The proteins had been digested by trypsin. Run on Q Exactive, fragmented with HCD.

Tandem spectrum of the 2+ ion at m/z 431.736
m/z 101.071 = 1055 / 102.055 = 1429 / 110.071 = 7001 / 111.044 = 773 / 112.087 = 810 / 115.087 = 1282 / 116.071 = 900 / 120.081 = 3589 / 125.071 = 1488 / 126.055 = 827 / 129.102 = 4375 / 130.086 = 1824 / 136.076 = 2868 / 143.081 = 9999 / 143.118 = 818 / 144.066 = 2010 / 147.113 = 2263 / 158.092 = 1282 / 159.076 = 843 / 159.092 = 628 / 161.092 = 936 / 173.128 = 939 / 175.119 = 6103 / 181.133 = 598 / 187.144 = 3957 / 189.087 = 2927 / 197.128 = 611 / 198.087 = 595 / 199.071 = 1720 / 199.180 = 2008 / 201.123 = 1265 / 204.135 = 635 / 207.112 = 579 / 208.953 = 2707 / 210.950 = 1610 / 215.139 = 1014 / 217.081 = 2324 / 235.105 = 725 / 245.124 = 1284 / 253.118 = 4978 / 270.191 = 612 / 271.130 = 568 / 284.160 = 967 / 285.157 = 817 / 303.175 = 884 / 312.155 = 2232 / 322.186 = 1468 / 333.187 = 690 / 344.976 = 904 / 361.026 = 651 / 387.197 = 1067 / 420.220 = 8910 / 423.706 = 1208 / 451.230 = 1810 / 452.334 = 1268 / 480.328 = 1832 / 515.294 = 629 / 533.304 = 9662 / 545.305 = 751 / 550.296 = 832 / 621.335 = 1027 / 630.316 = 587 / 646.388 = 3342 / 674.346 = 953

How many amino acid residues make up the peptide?
Its length is 8 residues.

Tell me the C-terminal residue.
Arginine (R)

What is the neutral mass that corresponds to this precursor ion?
861.457 Da, obtained as 2 × (m/z − 1.00728).

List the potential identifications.
DTIISASR
Assignment confidence: 99%

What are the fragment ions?
y1 +R 175.119; y3 +AS 333.187; y4 +S 420.220; y5 +I 533.304; y6 +I 646.388; b2 +DT 217.081; y1-17 158.092; y2-17 245.124; y5-18 515.294; b2-18 199.071; b3-18 312.155; a2 189.087; R-17 immonium 112.087

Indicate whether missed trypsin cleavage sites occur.
No missed sites.